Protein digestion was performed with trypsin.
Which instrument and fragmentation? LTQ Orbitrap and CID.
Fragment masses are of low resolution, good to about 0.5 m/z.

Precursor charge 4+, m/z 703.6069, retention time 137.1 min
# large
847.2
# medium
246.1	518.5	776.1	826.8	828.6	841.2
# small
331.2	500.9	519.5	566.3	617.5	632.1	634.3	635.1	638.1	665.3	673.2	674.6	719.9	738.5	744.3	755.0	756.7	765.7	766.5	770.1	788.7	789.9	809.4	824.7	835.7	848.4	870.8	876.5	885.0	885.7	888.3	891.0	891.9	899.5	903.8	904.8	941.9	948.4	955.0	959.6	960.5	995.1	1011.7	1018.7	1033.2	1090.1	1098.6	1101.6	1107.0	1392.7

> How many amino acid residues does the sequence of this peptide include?
24 residues in total.

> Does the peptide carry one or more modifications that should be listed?
Yes. Modification(s): carbamidomethylation on C1.

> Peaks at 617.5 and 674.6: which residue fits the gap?
The peaks are 57.1 apart, matching glycine (G) with residue mass 57.0.

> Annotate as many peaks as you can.
y(4) at 518.5 | y(4) iso1 at 519.5 | y(5) at 617.5 | y(6) at 674.6 | y(18)^3 at 738.5 | b(20)^3 at 765.7 | y(13)^2 or y(19)^3 at 776.1 | y(14)^2 at 826.8 | y(22)^3 or b(22)^3 at 847.2 | b(8)-H2O at 876.5 | y(16)^2 at 959.6 | y(9) at 1018.7 | y(18)^2 at 1107.0

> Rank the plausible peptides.
C[Carbamidomethyl]IGGVIFFHETLYQKDDNGVPFVR, firm

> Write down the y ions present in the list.
y4, y5, y6, y9, y14, y16 and y18.

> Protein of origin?
Fructose-bisphosphate aldolase (ALDOC, A0A3S5ZPB0), residues 219 to 242.

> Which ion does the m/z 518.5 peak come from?
Ion y(4) is the peak at m/z 518.5: the last 4 residues (PFVR), charge 1+.